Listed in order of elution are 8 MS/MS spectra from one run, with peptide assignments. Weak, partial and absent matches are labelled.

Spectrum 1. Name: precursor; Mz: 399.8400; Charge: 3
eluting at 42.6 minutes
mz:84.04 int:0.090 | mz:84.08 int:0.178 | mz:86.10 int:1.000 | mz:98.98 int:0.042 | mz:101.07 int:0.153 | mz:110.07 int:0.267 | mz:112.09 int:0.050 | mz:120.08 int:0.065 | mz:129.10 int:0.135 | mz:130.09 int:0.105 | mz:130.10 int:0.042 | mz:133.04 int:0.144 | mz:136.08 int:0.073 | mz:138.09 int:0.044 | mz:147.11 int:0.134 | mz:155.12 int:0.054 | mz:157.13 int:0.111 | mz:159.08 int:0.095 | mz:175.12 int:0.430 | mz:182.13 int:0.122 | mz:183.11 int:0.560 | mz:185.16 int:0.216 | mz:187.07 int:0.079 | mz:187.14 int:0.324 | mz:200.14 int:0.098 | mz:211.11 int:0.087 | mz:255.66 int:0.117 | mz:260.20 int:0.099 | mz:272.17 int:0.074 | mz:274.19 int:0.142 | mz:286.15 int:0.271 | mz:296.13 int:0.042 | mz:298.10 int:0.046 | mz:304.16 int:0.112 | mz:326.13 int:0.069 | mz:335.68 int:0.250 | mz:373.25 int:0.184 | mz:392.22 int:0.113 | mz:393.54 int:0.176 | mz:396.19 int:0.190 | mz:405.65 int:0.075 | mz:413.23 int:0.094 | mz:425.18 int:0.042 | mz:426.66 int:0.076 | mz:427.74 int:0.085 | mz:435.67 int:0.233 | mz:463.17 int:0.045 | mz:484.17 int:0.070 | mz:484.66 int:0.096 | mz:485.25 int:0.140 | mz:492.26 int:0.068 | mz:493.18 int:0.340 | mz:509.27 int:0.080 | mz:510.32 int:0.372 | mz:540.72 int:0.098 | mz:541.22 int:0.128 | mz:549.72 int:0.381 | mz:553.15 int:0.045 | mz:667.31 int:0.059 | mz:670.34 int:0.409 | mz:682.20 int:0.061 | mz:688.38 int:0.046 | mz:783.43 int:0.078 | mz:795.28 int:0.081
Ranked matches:
1) VLDVNEGEER and a calcium ion in place of two protons (+37.947 Da), position not fixed by the fragments | 90%
Annotated peaks:
mz:84.04 int:0.090 = Imm-E-H2O | mz:84.08 int:0.178 = ? | mz:86.10 int:1.000 = Imm-L/I | mz:98.98 int:0.042 = ? | mz:101.07 int:0.153 = ? | mz:110.07 int:0.267 = ? | mz:112.09 int:0.050 = Imm-R-NH3 | mz:120.08 int:0.065 = ? | mz:129.10 int:0.135 = ? | mz:130.09 int:0.105 = ? | mz:130.10 int:0.042 = ? | mz:133.04 int:0.144 = ? | mz:136.08 int:0.073 = ? | mz:138.09 int:0.044 = ? | mz:147.11 int:0.134 = ? | mz:155.12 int:0.054 = ? | mz:157.13 int:0.111 = ? | mz:159.08 int:0.095 = ? | mz:175.12 int:0.430 = y1 | mz:182.13 int:0.122 = ? | mz:183.11 int:0.560 = ? | mz:185.16 int:0.216 = a2 | mz:187.07 int:0.079 = ? | mz:187.14 int:0.324 = ? | mz:200.14 int:0.098 = ? | mz:211.11 int:0.087 = ? | mz:255.66 int:0.117 = ? | mz:260.20 int:0.099 = ? | mz:272.17 int:0.074 = ? | mz:274.19 int:0.142 = ? | mz:286.15 int:0.271 = y2-H2O | mz:296.13 int:0.042 = ? | mz:298.10 int:0.046 = ? | mz:304.16 int:0.112 = y2 | mz:326.13 int:0.069 = ? | mz:335.68 int:0.250 = ? | mz:373.25 int:0.184 = ? | mz:392.22 int:0.113 = ? | mz:393.54 int:0.176 = ? | mz:396.19 int:0.190 = ? | mz:405.65 int:0.075 = ? | mz:413.23 int:0.094 = ? | mz:425.18 int:0.042 = ? | mz:426.66 int:0.076 = y7-H2O^2 | mz:427.74 int:0.085 = ? | mz:435.67 int:0.233 = y7^2 | mz:463.17 int:0.045 = ? | mz:484.17 int:0.070 = y8-H2O^2 | mz:484.66 int:0.096 = y8-NH3^2 | mz:485.25 int:0.140 = ? | mz:492.26 int:0.068 = ? | mz:493.18 int:0.340 = y8^2 | mz:509.27 int:0.080 = ? | mz:510.32 int:0.372 = ? | mz:540.72 int:0.098 = y9-H2O^2 | mz:541.22 int:0.128 = y9-H2O^2+i | mz:549.72 int:0.381 = y9^2 | mz:553.15 int:0.045 = ? | mz:667.31 int:0.059 = ? | mz:670.34 int:0.409 = b6 | mz:682.20 int:0.061 = ? | mz:688.38 int:0.046 = ? | mz:783.43 int:0.078 = ? | mz:795.28 int:0.081 = ?

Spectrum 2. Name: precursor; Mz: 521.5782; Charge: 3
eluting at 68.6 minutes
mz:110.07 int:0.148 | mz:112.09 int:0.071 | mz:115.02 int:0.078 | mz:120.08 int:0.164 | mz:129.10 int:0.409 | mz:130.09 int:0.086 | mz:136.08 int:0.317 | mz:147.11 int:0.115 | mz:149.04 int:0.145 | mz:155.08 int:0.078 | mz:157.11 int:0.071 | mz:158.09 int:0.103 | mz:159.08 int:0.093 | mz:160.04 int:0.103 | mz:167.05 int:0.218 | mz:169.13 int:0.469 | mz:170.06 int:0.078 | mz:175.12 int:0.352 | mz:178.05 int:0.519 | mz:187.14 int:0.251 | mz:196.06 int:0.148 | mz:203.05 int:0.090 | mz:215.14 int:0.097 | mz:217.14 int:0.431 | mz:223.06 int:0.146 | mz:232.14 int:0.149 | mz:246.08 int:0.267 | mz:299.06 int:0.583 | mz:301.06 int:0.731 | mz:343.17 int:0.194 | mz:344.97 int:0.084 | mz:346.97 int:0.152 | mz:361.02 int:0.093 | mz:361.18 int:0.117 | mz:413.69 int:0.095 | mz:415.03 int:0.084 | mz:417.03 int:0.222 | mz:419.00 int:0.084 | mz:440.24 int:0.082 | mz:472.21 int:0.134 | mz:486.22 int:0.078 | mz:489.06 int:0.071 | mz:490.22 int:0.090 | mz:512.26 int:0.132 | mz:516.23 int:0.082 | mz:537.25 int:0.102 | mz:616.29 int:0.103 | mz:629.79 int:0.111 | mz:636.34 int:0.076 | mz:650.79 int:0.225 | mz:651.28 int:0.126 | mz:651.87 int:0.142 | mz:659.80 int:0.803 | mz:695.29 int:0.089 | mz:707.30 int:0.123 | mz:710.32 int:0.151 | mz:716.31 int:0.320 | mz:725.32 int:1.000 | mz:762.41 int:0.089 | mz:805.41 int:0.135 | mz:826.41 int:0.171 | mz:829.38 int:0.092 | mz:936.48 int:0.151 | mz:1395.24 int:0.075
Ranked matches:
1) IMSYIEIGKEEGR with a calcium ion in place of two protons (+37.947 Da); the site is not settled | 90%
Annotated peaks:
mz:110.07 int:0.148 = ? | mz:112.09 int:0.071 = Imm-R-NH3 | mz:115.02 int:0.078 = ? | mz:120.08 int:0.164 = ? | mz:129.10 int:0.409 = ? | mz:130.09 int:0.086 = ? | mz:136.08 int:0.317 = Imm-Y | mz:147.11 int:0.115 = ? | mz:149.04 int:0.145 = ? | mz:155.08 int:0.078 = ? | mz:157.11 int:0.071 = y1-H2O | mz:158.09 int:0.103 = y1-NH3 | mz:159.08 int:0.093 = ? | mz:160.04 int:0.103 = ? | mz:167.05 int:0.218 = ? | mz:169.13 int:0.469 = ? | mz:170.06 int:0.078 = ? | mz:175.12 int:0.352 = y1 | mz:178.05 int:0.519 = ? | mz:187.14 int:0.251 = ? | mz:196.06 int:0.148 = ? | mz:203.05 int:0.090 = ? | mz:215.14 int:0.097 = ? | mz:217.14 int:0.431 = a2 | mz:223.06 int:0.146 = ? | mz:232.14 int:0.149 = y2 | mz:246.08 int:0.267 = ? | mz:299.06 int:0.583 = ? | mz:301.06 int:0.731 = ? | mz:343.17 int:0.194 = y3-H2O | mz:344.97 int:0.084 = ? | mz:346.97 int:0.152 = ? | mz:361.02 int:0.093 = ? | mz:361.18 int:0.117 = y3 | mz:413.69 int:0.095 = ? | mz:415.03 int:0.084 = ? | mz:417.03 int:0.222 = ? | mz:419.00 int:0.084 = ? | mz:440.24 int:0.082 = ? | mz:472.21 int:0.134 = y4-H2O | mz:486.22 int:0.078 = ? | mz:489.06 int:0.071 = ? | mz:490.22 int:0.090 = y4 | mz:512.26 int:0.132 = ? | mz:516.23 int:0.082 = ? | mz:537.25 int:0.102 = b9^2 | mz:616.29 int:0.103 = y10^2 | mz:629.79 int:0.111 = ? | mz:636.34 int:0.076 = ? | mz:650.79 int:0.225 = y11-H2O^2 | mz:651.28 int:0.126 = y11-NH3^2 | mz:651.87 int:0.142 = ? | mz:659.80 int:0.803 = y11^2 | mz:695.29 int:0.089 = ? | mz:707.30 int:0.123 = ? | mz:710.32 int:0.151 = ? | mz:716.31 int:0.320 = y12-H2O^2 | mz:725.32 int:1.000 = y12^2 | mz:762.41 int:0.089 = ? | mz:805.41 int:0.135 = ? | mz:826.41 int:0.171 = ? | mz:829.38 int:0.092 = ? | mz:936.48 int:0.151 = ? | mz:1395.24 int:0.075 = ?

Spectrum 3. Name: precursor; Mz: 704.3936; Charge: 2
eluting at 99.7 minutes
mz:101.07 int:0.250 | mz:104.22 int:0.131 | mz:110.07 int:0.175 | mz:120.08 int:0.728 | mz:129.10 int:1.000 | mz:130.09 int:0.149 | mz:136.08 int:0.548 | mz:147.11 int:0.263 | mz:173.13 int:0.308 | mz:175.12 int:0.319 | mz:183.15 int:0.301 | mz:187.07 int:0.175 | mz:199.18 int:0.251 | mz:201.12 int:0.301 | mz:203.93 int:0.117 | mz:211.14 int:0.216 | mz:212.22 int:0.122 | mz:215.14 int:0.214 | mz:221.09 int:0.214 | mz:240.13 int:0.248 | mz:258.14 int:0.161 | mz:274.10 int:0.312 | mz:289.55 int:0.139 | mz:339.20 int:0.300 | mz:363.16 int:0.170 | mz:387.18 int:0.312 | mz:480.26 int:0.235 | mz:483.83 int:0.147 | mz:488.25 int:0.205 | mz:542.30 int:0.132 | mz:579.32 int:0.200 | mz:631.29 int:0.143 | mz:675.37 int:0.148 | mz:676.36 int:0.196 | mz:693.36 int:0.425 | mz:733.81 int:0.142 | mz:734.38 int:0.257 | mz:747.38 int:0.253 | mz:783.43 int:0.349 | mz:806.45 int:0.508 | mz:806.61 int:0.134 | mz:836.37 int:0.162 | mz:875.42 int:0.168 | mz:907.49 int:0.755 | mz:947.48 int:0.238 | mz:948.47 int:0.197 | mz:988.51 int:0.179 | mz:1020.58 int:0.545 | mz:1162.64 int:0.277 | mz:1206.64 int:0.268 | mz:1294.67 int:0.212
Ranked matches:
1) ISGELTLNVGTFR via the M+1 peak | 90%
Bonds covered: 9 of 12
Annotated peaks:
mz:101.07 int:0.250 = ? | mz:104.22 int:0.131 = ? | mz:110.07 int:0.175 = ? | mz:120.08 int:0.728 = Imm-F | mz:129.10 int:1.000 = ? | mz:130.09 int:0.149 = ? | mz:136.08 int:0.548 = ? | mz:147.11 int:0.263 = ? | mz:173.13 int:0.308 = a2 | mz:175.12 int:0.319 = y1 | mz:183.15 int:0.301 = ? | mz:187.07 int:0.175 = ? | mz:199.18 int:0.251 = ? | mz:201.12 int:0.301 = b2 | mz:203.93 int:0.117 = ? | mz:211.14 int:0.216 = ? | mz:212.22 int:0.122 = ? | mz:215.14 int:0.214 = ? | mz:221.09 int:0.214 = ? | mz:240.13 int:0.248 = b3-H2O | mz:258.14 int:0.161 = b3 | mz:274.10 int:0.312 = internal-SGE | mz:289.55 int:0.139 = ? | mz:339.20 int:0.300 = ? | mz:363.16 int:0.170 = ? | mz:387.18 int:0.312 = b4 | mz:480.26 int:0.235 = y4 | mz:483.83 int:0.147 = ? | mz:488.25 int:0.205 = ? | mz:542.30 int:0.132 = ? | mz:579.32 int:0.200 = y5 | mz:631.29 int:0.143 = ? | mz:675.37 int:0.148 = ? | mz:676.36 int:0.196 = ? | mz:693.36 int:0.425 = y6 | mz:733.81 int:0.142 = ? | mz:734.38 int:0.257 = ? | mz:747.38 int:0.253 = ? | mz:783.43 int:0.349 = ? | mz:806.45 int:0.508 = y7 | mz:806.61 int:0.134 = ? | mz:836.37 int:0.162 = ? | mz:875.42 int:0.168 = ? | mz:907.49 int:0.755 = y8 | mz:947.48 int:0.238 = ? | mz:948.47 int:0.197 = ? | mz:988.51 int:0.179 = ? | mz:1020.58 int:0.545 = y9 | mz:1162.64 int:0.277 = ? | mz:1206.64 int:0.268 = y11 | mz:1294.67 int:0.212 = ?

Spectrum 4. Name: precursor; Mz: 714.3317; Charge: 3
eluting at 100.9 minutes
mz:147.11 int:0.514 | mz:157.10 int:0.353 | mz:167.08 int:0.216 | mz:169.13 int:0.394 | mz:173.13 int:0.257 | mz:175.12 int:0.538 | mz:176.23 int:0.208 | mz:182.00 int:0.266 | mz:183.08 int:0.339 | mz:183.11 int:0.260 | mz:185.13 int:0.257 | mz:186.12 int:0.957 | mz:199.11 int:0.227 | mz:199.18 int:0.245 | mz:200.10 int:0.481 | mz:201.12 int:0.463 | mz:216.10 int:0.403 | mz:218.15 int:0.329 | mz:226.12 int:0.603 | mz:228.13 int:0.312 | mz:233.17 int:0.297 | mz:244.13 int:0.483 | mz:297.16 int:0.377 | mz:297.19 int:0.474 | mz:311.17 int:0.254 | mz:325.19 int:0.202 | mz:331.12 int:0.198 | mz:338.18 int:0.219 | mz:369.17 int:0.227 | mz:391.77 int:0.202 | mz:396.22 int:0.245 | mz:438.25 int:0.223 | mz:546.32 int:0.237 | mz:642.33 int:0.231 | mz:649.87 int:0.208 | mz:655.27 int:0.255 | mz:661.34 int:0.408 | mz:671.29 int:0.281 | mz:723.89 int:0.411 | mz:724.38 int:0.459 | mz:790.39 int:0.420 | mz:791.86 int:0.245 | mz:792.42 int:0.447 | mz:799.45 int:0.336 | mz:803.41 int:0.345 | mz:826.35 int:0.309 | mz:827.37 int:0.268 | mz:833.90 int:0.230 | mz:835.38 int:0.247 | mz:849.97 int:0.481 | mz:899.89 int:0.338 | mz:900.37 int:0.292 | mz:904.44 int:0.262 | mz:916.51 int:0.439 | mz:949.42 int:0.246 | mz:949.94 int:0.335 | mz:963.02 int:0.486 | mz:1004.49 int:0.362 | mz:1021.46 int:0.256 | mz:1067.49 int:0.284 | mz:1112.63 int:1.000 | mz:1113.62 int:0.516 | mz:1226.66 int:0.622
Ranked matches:
1) VGSVFTADQFYNEDSQIAK plus a sodium ion in place of a proton (+21.982 Da), site not determined | 90%
Annotated peaks:
mz:147.11 int:0.514 = y1 | mz:157.10 int:0.353 = b2 | mz:167.08 int:0.216 = ? | mz:169.13 int:0.394 = ? | mz:173.13 int:0.257 = ? | mz:175.12 int:0.538 = ? | mz:176.23 int:0.208 = ? | mz:182.00 int:0.266 = ? | mz:183.08 int:0.339 = ? | mz:183.11 int:0.260 = ? | mz:185.13 int:0.257 = ? | mz:186.12 int:0.957 = ? | mz:199.11 int:0.227 = ? | mz:199.18 int:0.245 = ? | mz:200.10 int:0.481 = ? | mz:201.12 int:0.463 = y2-NH3 | mz:216.10 int:0.403 = ? | mz:218.15 int:0.329 = y2 | mz:226.12 int:0.603 = b3-H2O | mz:228.13 int:0.312 = ? | mz:233.17 int:0.297 = ? | mz:244.13 int:0.483 = b3 | mz:297.16 int:0.377 = ? | mz:297.19 int:0.474 = ? | mz:311.17 int:0.254 = ? | mz:325.19 int:0.202 = b4-H2O | mz:331.12 int:0.198 = ? | mz:338.18 int:0.219 = ? | mz:369.17 int:0.227 = ? | mz:391.77 int:0.202 = ? | mz:396.22 int:0.245 = ? | mz:438.25 int:0.223 = ? | mz:546.32 int:0.237 = y5 | mz:642.33 int:0.231 = ? | mz:649.87 int:0.208 = ? | mz:655.27 int:0.255 = ? | mz:661.34 int:0.408 = y6 | mz:671.29 int:0.281 = ? | mz:723.89 int:0.411 = ? | mz:724.38 int:0.459 = ? | mz:790.39 int:0.420 = y7 | mz:791.86 int:0.245 = ? | mz:792.42 int:0.447 = ? | mz:799.45 int:0.336 = ? | mz:803.41 int:0.345 = ? | mz:826.35 int:0.309 = ? | mz:827.37 int:0.268 = ? | mz:833.90 int:0.230 = ? | mz:835.38 int:0.247 = ? | mz:849.97 int:0.481 = ? | mz:899.89 int:0.338 = y15^2 | mz:900.37 int:0.292 = ? | mz:904.44 int:0.262 = y8 | mz:916.51 int:0.439 = ? | mz:949.42 int:0.246 = y16^2 | mz:949.94 int:0.335 = ? | mz:963.02 int:0.486 = ? | mz:1004.49 int:0.362 = ? | mz:1021.46 int:0.256 = y18^2 | mz:1067.49 int:0.284 = y9 | mz:1112.63 int:1.000 = ? | mz:1113.62 int:0.516 = ? | mz:1226.66 int:0.622 = ?

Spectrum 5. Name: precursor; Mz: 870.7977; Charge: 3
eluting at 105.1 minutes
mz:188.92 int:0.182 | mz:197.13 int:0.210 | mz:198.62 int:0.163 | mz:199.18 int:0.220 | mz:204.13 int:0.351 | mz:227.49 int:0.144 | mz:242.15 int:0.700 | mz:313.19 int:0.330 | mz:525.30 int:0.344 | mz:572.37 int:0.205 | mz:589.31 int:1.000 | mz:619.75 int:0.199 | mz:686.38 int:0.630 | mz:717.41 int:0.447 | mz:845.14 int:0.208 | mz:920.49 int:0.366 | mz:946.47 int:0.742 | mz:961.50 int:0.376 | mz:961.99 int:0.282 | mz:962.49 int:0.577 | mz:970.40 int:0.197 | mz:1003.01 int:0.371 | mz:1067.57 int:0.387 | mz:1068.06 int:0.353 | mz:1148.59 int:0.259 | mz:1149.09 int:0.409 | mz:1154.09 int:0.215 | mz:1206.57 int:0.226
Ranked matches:
1) GLAAYKIPDRVEFIDSFPQTGVGK via the M+2 peak | 90%
Bonds covered: 8 of 23
Annotated peaks:
mz:188.92 int:0.182 = ? | mz:197.13 int:0.210 = ? | mz:198.62 int:0.163 = ? | mz:199.18 int:0.220 = ? | mz:204.13 int:0.351 = y2 | mz:227.49 int:0.144 = ? | mz:242.15 int:0.700 = b3 | mz:313.19 int:0.330 = b4 | mz:525.30 int:0.344 = ? | mz:572.37 int:0.205 = ? | mz:589.31 int:1.000 = ? | mz:619.75 int:0.199 = ? | mz:686.38 int:0.630 = y7 | mz:717.41 int:0.447 = ? | mz:845.14 int:0.208 = ? | mz:920.49 int:0.366 = y9 | mz:946.47 int:0.742 = y17^2 | mz:961.50 int:0.376 = ? | mz:961.99 int:0.282 = b17^2 | mz:962.49 int:0.577 = b17^2+i | mz:970.40 int:0.197 = ? | mz:1003.01 int:0.371 = y18^2 | mz:1067.57 int:0.387 = ? | mz:1068.06 int:0.353 = ? | mz:1148.59 int:0.259 = y11 | mz:1149.09 int:0.409 = ? | mz:1154.09 int:0.215 = ? | mz:1206.57 int:0.226 = ?

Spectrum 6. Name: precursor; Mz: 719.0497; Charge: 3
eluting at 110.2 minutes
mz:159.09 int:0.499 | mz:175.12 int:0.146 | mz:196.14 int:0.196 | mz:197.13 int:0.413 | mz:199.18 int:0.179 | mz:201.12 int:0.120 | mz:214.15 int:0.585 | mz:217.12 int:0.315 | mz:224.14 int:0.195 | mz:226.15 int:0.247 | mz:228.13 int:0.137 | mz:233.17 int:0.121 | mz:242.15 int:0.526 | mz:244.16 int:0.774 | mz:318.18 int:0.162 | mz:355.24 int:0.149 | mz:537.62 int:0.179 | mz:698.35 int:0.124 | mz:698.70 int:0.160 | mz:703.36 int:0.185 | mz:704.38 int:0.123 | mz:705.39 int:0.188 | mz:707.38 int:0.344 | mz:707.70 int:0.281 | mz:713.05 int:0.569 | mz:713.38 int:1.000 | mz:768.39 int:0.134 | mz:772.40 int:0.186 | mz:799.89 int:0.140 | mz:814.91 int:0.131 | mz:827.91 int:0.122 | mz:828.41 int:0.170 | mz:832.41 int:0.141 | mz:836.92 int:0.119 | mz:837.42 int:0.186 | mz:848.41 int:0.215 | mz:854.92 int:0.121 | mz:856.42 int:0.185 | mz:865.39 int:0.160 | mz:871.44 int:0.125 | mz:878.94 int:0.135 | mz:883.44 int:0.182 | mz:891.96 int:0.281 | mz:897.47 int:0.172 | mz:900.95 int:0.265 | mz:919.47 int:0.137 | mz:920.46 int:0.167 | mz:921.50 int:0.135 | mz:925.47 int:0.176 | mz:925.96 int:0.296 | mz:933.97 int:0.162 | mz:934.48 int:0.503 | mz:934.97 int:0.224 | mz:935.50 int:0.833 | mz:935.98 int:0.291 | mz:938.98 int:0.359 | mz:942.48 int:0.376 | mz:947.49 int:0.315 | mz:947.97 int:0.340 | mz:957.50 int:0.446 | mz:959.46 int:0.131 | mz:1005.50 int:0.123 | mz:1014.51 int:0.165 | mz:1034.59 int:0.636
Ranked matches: unassigned

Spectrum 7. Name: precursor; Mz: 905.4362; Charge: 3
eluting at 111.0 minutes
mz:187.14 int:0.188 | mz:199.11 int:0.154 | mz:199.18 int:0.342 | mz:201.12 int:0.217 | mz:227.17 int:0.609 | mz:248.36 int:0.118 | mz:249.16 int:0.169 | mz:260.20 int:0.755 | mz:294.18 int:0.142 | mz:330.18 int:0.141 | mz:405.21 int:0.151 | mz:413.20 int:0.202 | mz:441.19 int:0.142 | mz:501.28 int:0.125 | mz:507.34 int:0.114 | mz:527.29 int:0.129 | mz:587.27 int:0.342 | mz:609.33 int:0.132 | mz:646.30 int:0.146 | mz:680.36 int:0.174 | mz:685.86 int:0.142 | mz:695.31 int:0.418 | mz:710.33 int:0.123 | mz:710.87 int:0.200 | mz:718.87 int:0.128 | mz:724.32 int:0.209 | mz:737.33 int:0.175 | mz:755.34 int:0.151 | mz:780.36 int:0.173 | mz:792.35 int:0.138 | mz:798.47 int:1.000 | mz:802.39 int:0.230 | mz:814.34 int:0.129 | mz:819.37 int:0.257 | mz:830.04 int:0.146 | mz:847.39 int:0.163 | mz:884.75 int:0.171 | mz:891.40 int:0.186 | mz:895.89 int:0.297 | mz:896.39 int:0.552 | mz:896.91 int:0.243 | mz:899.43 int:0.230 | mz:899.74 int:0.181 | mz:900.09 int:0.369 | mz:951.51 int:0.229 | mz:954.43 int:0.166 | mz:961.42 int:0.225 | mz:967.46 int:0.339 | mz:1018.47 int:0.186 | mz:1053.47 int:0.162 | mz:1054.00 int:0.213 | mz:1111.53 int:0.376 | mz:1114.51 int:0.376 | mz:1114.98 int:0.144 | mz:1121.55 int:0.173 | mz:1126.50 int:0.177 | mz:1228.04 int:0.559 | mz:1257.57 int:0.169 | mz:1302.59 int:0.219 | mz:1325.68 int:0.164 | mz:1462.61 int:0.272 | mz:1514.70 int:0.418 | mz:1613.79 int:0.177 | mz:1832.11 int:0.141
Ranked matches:
1) ILIFGHQNPDTDTIC[+57.0215]SAIAYADLK with a potassium ion in place of a proton (+37.956 Da) (unlocalised) | 40%
2) none of these | 60%
Annotated peaks:
mz:187.14 int:0.188 = ? | mz:199.11 int:0.154 = ? | mz:199.18 int:0.342 = a2 | mz:201.12 int:0.217 = ? | mz:227.17 int:0.609 = b2 | mz:248.36 int:0.118 = ? | mz:249.16 int:0.169 = ? | mz:260.20 int:0.755 = y2 | mz:294.18 int:0.142 = ? | mz:330.18 int:0.141 = ? | mz:405.21 int:0.151 = ? | mz:413.20 int:0.202 = ? | mz:441.19 int:0.142 = ? | mz:501.28 int:0.125 = ? | mz:507.34 int:0.114 = ? | mz:527.29 int:0.129 = ? | mz:587.27 int:0.342 = b10^2 | mz:609.33 int:0.132 = y5 | mz:646.30 int:0.146 = ? | mz:680.36 int:0.174 = y6 | mz:685.86 int:0.142 = ? | mz:695.31 int:0.418 = b12^2 | mz:710.33 int:0.123 = ? | mz:710.87 int:0.200 = ? | mz:718.87 int:0.128 = ? | mz:724.32 int:0.209 = ? | mz:737.33 int:0.175 = b13-NH3^2 | mz:755.34 int:0.151 = ? | mz:780.36 int:0.173 = ? | mz:792.35 int:0.138 = y21^3 | mz:798.47 int:1.000 = ? | mz:802.39 int:0.230 = b14^2 | mz:814.34 int:0.129 = ? | mz:819.37 int:0.257 = ? | mz:830.04 int:0.146 = y22^3 | mz:847.39 int:0.163 = ? | mz:884.75 int:0.171 = ? | mz:891.40 int:0.186 = ? | mz:895.89 int:0.297 = ? | mz:896.39 int:0.552 = y16^2 | mz:896.91 int:0.243 = ? | mz:899.43 int:0.230 = parent-H2O^3 | mz:899.74 int:0.181 = parent-NH3^3 | mz:900.09 int:0.369 = ? | mz:951.51 int:0.229 = y9 | mz:954.43 int:0.166 = ? | mz:961.42 int:0.225 = b17^2 | mz:967.46 int:0.339 = ? | mz:1018.47 int:0.186 = ? | mz:1053.47 int:0.162 = b19^2 | mz:1054.00 int:0.213 = ? | mz:1111.53 int:0.376 = y10 | mz:1114.51 int:0.376 = ? | mz:1114.98 int:0.144 = ? | mz:1121.55 int:0.173 = ? | mz:1126.50 int:0.177 = b20-NH3^2 | mz:1228.04 int:0.559 = b22^2 | mz:1257.57 int:0.169 = b11-NH3 | mz:1302.59 int:0.219 = ? | mz:1325.68 int:0.164 = y12 | mz:1462.61 int:0.272 = ? | mz:1514.70 int:0.418 = ? | mz:1613.79 int:0.177 = ? | mz:1832.11 int:0.141 = ?

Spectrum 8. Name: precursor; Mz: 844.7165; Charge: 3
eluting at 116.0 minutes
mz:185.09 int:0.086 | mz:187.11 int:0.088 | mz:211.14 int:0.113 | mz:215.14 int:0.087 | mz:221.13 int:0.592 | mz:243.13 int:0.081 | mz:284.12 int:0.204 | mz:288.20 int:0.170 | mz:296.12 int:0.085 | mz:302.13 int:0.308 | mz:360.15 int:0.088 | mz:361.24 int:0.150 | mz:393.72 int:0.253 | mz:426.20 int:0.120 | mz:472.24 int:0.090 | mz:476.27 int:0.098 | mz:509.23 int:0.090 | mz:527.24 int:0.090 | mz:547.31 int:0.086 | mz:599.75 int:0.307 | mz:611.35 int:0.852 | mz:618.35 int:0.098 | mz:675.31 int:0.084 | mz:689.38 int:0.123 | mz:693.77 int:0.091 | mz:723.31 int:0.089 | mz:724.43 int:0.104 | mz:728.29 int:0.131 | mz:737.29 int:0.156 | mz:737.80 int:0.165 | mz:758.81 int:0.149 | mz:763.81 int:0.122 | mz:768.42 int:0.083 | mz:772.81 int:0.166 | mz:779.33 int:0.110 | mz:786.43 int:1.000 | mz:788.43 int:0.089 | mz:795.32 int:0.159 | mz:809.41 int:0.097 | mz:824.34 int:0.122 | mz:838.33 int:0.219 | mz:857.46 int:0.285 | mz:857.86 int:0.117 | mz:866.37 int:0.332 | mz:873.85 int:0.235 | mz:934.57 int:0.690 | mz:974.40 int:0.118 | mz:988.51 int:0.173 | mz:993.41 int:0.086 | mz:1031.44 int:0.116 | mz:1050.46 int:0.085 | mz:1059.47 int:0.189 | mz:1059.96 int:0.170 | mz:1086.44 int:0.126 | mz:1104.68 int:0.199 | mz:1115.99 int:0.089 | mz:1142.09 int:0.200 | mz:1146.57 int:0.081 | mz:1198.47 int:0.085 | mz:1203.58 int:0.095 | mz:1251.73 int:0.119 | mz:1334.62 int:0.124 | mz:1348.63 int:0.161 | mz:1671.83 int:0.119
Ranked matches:
1) VSDLGITDPFDMGSAMAPAAADTIK plus a calcium ion in place of two protons (+37.947 Da), site not determined | 90%
Annotated peaks:
mz:185.09 int:0.086 = ? | mz:187.11 int:0.088 = b2 | mz:211.14 int:0.113 = ? | mz:215.14 int:0.087 = ? | mz:221.13 int:0.592 = ? | mz:243.13 int:0.081 = ? | mz:284.12 int:0.204 = b3-H2O | mz:288.20 int:0.170 = ? | mz:296.12 int:0.085 = ? | mz:302.13 int:0.308 = b3 | mz:360.15 int:0.088 = internal-DPF | mz:361.24 int:0.150 = y3 | mz:393.72 int:0.253 = y8^2 | mz:426.20 int:0.120 = internal-PAAAD | mz:472.24 int:0.090 = b5 | mz:476.27 int:0.098 = y4 | mz:509.23 int:0.090 = ? | mz:527.24 int:0.090 = internal-PAAADT | mz:547.31 int:0.086 = y5 | mz:599.75 int:0.307 = ? | mz:611.35 int:0.852 = ? | mz:618.35 int:0.098 = y6 | mz:675.31 int:0.084 = ? | mz:689.38 int:0.123 = y7 | mz:693.77 int:0.091 = ? | mz:723.31 int:0.089 = ? | mz:724.43 int:0.104 = ? | mz:728.29 int:0.131 = ? | mz:737.29 int:0.156 = ? | mz:737.80 int:0.165 = ? | mz:758.81 int:0.149 = ? | mz:763.81 int:0.122 = ? | mz:768.42 int:0.083 = y8-H2O | mz:772.81 int:0.166 = ? | mz:779.33 int:0.110 = ? | mz:786.43 int:1.000 = y8 | mz:788.43 int:0.089 = ? | mz:795.32 int:0.159 = ? | mz:809.41 int:0.097 = ? | mz:824.34 int:0.122 = ? | mz:838.33 int:0.219 = ? | mz:857.46 int:0.285 = y9 | mz:857.86 int:0.117 = y17-NH3^2 | mz:866.37 int:0.332 = y17^2 | mz:873.85 int:0.235 = ? | mz:934.57 int:0.690 = ? | mz:974.40 int:0.118 = y19^2 | mz:988.51 int:0.173 = y10 | mz:993.41 int:0.086 = ? | mz:1031.44 int:0.116 = ? | mz:1050.46 int:0.085 = y21-H2O^2 | mz:1059.47 int:0.189 = y21^2 | mz:1059.96 int:0.170 = ? | mz:1086.44 int:0.126 = ? | mz:1104.68 int:0.199 = ? | mz:1115.99 int:0.089 = y22^2 | mz:1142.09 int:0.200 = ? | mz:1146.57 int:0.081 = y12 | mz:1198.47 int:0.085 = ? | mz:1203.58 int:0.095 = y13 | mz:1251.73 int:0.119 = ? | mz:1334.62 int:0.124 = ? | mz:1348.63 int:0.161 = ? | mz:1671.83 int:0.119 = ?

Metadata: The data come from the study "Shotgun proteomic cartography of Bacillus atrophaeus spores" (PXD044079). Material from Bacillus atrophaeus ATCC 9372 was analysed. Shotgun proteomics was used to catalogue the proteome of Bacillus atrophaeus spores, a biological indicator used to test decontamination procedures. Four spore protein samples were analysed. The sample: strain: ATCC 9372; material: spores; extract: SDS-PAGE single band, trypsin digest. Digest: trypsin. Spectra were acquired on Q Exactive HF.